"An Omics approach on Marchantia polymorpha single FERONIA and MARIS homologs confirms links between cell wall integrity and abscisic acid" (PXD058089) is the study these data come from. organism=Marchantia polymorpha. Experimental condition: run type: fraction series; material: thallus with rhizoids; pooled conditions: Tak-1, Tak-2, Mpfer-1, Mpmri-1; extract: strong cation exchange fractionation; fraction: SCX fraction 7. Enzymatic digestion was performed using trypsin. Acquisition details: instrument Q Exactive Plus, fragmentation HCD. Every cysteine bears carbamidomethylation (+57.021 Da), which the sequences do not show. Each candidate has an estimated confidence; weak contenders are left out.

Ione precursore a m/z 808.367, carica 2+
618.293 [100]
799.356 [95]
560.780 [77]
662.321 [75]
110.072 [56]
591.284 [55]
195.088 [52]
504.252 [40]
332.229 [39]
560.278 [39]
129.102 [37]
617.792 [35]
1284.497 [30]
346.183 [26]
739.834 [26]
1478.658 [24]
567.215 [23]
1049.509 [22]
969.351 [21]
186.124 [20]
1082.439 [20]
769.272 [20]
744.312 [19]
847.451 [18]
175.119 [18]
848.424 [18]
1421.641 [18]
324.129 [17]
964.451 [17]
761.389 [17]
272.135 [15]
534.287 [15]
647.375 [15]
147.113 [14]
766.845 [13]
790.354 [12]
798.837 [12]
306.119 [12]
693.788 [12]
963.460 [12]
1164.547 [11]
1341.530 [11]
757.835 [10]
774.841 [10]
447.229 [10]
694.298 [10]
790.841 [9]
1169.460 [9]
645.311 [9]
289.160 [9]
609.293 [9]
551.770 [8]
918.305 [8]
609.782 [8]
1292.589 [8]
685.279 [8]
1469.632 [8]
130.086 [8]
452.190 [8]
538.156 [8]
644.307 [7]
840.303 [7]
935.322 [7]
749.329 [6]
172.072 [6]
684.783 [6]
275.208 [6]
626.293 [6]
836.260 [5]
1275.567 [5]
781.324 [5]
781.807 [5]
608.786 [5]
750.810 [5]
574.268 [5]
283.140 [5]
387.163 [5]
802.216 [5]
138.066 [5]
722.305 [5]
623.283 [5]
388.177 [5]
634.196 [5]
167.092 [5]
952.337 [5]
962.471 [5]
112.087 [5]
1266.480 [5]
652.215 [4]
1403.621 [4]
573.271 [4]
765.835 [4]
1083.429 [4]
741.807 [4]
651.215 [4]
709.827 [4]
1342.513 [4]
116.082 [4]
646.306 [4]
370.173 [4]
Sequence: HGEQDSDAELSDGKK
How sure: 99%
Modified residues: none; Chemical formula: C64H102N20O29; Matched intensity: 44%; Bond coverage: 14 of 14
What each peak is: p-H2O++ = 799.36; imm H = 110.07; b2 = 195.09; y3 = 332.23; y1-H2O = 129.10; b12 = 1284.50; y14++ = 739.83; y14 = 1478.66; b5 = 567.22; y10 = 1049.51; b9 = 969.35; int GK = 186.12; b10 = 1082.44; b7 = 769.27; y8 = 847.45; y13 = 1421.64; b3 = 324.13; y5 = 534.29; y6 = 647.38; y1 = 147.11; b3-H2O = 306.12; y11 = 1164.55; b13 = 1341.53; b11 = 1169.46; y12 = 1292.59; b14 = 1469.63; y1-NH3 = 130.09; b4 = 452.19; b8 = 840.30; y2 = 275.21; y12-NH3 = 1275.57; y11-NH3++ = 574.27; a2 = 167.09; b9-NH3 = 952.34; y9 = 962.47; b12-H2O = 1266.48; y13-H2O = 1403.62